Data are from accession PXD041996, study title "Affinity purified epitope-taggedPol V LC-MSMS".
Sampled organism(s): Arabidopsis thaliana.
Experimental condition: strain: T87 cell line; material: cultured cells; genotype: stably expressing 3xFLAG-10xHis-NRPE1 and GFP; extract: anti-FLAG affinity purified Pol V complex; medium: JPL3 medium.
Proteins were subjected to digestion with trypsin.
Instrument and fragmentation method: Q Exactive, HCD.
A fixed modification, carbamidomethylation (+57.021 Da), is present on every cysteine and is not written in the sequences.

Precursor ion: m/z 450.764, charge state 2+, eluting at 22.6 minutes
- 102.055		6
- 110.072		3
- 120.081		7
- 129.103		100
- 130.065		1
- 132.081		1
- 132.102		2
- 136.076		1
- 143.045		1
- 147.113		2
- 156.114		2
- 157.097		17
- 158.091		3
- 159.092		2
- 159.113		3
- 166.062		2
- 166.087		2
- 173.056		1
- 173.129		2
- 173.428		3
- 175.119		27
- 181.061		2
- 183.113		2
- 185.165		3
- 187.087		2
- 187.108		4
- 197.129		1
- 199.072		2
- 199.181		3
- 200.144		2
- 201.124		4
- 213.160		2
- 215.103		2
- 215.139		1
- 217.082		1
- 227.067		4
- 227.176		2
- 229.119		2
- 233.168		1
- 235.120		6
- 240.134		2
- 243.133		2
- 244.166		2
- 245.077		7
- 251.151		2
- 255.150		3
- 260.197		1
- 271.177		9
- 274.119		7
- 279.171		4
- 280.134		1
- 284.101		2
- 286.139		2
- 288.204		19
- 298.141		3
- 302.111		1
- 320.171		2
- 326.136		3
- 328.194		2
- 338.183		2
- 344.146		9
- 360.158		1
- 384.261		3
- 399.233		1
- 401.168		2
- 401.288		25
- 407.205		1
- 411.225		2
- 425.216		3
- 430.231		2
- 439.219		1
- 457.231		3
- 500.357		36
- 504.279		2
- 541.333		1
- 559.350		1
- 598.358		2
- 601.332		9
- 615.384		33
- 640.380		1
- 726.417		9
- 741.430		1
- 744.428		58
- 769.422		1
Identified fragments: 175.119 y1 +R, 288.204 y2 +L, 401.288 y3 +I, 500.357 y4 +V, 615.384 y5 +D, 744.428 y6 +E, 157.097 b2 +GV, 286.139 b3 +E, 401.168 b4 +D, 158.091 y1-NH3, 271.177 y2-NH3, 384.261 y3-NH3, 598.358 y5-NH3, 129.103 a2, 185.165 VI-CO internal, 187.108 DV-CO internal, 199.181 IL-CO internal, 201.124 VE-CO internal, 213.160 VI internal, 215.103 DV internal, 217.082 ED-CO internal, 227.067 ED-H2O internal, 227.176 IL internal, 229.119 VE internal, 245.077 ED internal, 326.136 VED-H2O internal, 344.146 VED internal, 457.231 EDVI internal, 102.055 immonium E
Putative IDs: {"GVEDVILR": 0.99}
Modifications: none; Elemental formula: C39H69N11O13; Calculated mass: 899.5076 Da; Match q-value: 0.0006; Order taken from the database: G1-V2